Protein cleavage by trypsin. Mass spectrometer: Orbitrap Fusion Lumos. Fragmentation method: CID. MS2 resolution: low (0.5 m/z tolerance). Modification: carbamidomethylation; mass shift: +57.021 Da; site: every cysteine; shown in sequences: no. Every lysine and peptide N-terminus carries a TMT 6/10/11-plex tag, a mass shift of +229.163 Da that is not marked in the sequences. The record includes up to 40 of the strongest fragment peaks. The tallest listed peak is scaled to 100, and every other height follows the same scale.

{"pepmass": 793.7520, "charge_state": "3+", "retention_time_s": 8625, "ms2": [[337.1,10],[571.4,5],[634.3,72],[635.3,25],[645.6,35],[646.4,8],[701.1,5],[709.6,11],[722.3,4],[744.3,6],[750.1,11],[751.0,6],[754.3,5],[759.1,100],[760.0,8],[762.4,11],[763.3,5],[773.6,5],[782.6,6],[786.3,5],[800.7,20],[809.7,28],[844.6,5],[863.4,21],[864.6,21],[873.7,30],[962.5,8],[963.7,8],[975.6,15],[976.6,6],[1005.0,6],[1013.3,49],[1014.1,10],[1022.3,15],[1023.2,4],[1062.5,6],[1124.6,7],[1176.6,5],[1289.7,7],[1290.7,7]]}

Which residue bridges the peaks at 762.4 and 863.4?
Subtraction gives 101.0, which matches the residue mass of threonine (T) (101.0).

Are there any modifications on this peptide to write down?
Yes - oxidation on M19.

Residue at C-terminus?
It is asparagine (N).

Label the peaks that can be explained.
[(337.1, "y3"), (571.4, "b3"), (634.3, "y6"), (635.3, "y6 iso1"), (645.6, "b10²⁺"), (709.6, "b11²⁺"), (744.3, "y7-H2O"), (750.1, "b12-H2O²⁺"), (759.1, "b12²⁺"), (762.4, "y7"), (763.3, "y7 iso1"), (800.7, "b13-H2O²⁺"), (809.7, "b13²⁺"), (844.6, "b6-H2O"), (863.4, "y8"), (873.7, "b14²⁺"), (962.5, "y9"), (963.7, "b16-H2O²⁺"), (975.6, "b7"), (976.6, "b7 iso1"), (1013.3, "b17-H2O²⁺"), (1022.3, "b17²⁺"), (1062.5, "b8"), (1124.6, "b19²⁺"), (1176.6, "b9"), (1289.7, "b10")]

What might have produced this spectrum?
LLDFGSLSNLQVTQPTVGM[+15.9949]N
Match probability: 99%
Alternatives: none

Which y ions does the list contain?
y3, y6, y7, y8 and y9.

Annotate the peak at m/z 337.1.
mz=337.1; ion=y3; description=the last 3 residues (GMN), charge 1+